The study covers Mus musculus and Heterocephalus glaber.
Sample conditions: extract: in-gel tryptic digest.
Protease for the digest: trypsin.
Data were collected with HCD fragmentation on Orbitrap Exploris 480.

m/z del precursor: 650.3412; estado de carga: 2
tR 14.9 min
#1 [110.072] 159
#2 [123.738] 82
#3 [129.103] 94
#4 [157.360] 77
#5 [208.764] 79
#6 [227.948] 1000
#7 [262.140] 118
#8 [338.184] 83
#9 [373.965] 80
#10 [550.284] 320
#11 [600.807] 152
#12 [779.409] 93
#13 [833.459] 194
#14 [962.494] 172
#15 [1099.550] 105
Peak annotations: y(2) +DK at 262.14, y(7) at 833.46, y(8) +E at 962.49, y(9) +H at 1099.55, y(9)^2 at 550.28, y(10)^2 +T at 600.81, b(3) +VTH at 338.18, b(7) at 779.41, y(1)-H2O at 129.10, Imm-H at 110.07
What it could be:
#1 VTHELQAMKDK, 99%
Modified residues: none
Elemental formula: C55H94N16O18S
Monoisotopic mass: 1298.6653 Da
Share of listed intensity explained: 53%
Bonds covered: 6 of 10
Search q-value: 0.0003
Measured neutral mass: 1298.668 Da
Stretches of unproven order: L5-A7, M8-K9, D10-K11